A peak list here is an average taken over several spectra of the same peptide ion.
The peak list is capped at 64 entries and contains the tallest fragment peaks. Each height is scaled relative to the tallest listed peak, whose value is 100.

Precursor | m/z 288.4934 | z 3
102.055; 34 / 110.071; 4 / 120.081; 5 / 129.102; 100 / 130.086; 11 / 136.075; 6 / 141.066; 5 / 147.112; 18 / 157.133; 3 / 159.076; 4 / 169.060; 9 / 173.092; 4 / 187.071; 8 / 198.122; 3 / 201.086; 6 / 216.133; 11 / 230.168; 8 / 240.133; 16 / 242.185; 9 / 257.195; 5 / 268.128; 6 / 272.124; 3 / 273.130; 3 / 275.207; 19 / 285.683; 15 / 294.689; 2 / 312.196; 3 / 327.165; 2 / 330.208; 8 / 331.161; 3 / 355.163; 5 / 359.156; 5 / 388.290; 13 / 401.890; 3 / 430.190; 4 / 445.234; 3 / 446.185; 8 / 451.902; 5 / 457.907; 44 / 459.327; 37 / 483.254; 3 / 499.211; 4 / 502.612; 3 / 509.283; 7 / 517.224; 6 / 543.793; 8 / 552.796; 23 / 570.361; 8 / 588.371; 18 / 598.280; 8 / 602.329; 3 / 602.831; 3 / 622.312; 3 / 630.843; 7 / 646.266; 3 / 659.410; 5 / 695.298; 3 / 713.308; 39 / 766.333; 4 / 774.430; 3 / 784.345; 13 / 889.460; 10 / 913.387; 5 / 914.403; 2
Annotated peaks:
* 147.112 = y1 +K
* 275.207 = y2 +K
* 388.290 = y3 +I
* 459.327 = y4 +A
* 230.168 = y4 2+
* 588.371 = y5 +E
* 294.689 = y5 2+
* 129.102 = y1-H2O
* 130.086 = y1-NH3
* 257.195 = y2-H2O
* 570.361 = y5-H2O
* 285.683 = y5-H2O 2+
* 102.055 = imm. E
First choice: QM[Oxidation]EAIKK (almost certain, 99%)
Modifications: oxidation on M2; Bonds covered: 5 of 6; Residues the ladder does not order: Q1-M2

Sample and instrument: Species sampled: Escherichia coli. Method used for fragmentation: HCD.